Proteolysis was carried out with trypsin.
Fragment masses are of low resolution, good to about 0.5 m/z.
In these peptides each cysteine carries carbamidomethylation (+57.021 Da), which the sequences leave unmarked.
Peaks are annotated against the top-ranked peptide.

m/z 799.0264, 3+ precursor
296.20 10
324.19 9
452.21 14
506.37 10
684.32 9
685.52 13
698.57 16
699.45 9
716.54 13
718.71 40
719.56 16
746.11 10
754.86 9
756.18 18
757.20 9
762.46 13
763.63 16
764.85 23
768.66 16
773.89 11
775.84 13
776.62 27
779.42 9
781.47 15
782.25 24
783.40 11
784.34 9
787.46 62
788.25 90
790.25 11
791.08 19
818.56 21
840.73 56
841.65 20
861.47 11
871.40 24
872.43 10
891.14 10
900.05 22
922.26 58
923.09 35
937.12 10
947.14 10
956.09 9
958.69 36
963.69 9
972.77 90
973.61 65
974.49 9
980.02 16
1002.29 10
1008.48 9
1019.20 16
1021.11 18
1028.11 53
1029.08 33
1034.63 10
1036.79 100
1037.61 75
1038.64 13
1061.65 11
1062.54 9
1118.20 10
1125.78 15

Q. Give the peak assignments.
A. {"506.37": "y4", "718.71": "y11++", "775.84": "y12++", "840.73": "y13++", "922.26": "y14++", "972.77": "y15++", "1036.79": "y16++", "1118.20": "y17++", "324.19": "b2", "452.21": "b3", "1019.20": "b15++", "296.20": "a2"}

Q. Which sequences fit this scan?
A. {"CYQTYEDWQNTREDFLVK": "very strong, 99%"}